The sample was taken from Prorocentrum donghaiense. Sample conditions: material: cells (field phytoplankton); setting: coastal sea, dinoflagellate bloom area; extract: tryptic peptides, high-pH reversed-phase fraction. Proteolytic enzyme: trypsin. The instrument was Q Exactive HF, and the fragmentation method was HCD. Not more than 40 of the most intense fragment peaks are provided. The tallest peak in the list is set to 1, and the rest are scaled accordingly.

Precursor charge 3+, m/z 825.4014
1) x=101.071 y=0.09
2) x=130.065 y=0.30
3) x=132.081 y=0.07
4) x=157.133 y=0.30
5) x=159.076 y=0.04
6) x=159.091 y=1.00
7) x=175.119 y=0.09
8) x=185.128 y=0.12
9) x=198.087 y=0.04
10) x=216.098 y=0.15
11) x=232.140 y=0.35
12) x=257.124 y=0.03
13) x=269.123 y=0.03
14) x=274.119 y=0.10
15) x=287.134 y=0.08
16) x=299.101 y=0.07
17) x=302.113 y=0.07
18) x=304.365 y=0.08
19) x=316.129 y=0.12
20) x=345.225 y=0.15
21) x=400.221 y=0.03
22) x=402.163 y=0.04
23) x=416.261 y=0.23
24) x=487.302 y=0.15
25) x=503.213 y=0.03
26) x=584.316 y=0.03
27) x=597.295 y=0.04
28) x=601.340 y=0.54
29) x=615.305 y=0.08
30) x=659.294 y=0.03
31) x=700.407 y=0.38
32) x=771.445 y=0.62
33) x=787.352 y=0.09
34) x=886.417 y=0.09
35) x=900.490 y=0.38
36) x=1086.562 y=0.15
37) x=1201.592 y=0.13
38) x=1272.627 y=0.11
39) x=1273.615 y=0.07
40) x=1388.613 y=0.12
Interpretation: AIGSASGAN[Deamidated]GVTSQADWEAVNAALGR
Chance of being right: 0.95
Chemical formula: C103H164N32O39
Theoretical neutral mass: 2473.1833 Da
Intensity explained: 91%
Backbone bonds with an ion: 17 of 25
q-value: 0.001
Fragment annotation: 101.07 = imm(Q); 157.13 = a2; 159.08 = internal SA; 159.09 = imm(W); 175.12 = y1; 185.13 = b2; 198.09 = internal SQ-H2O; 216.10 = internal SQ; 232.14 = y2; 257.12 = internal NAA; 269.12 = internal SQA-H2O; 274.12 = internal DW-CO; 287.13 = internal SQA; 302.11 = internal DW; 316.13 = internal WE; 345.23 = y3; 400.22 = b5; 402.16 = internal SQAD; 416.26 = y4; 487.30 = y5; 584.32 = y6-NH3; 597.30 = b8-H2O; 601.34 = y6; 615.31 = b8; 700.41 = y7; 771.45 = y8; 787.35 = b10; 886.42 = b11; 900.49 = y9; 1086.56 = y10; 1201.59 = y11; 1272.63 = y12; 1273.62 = b15; 1388.61 = b16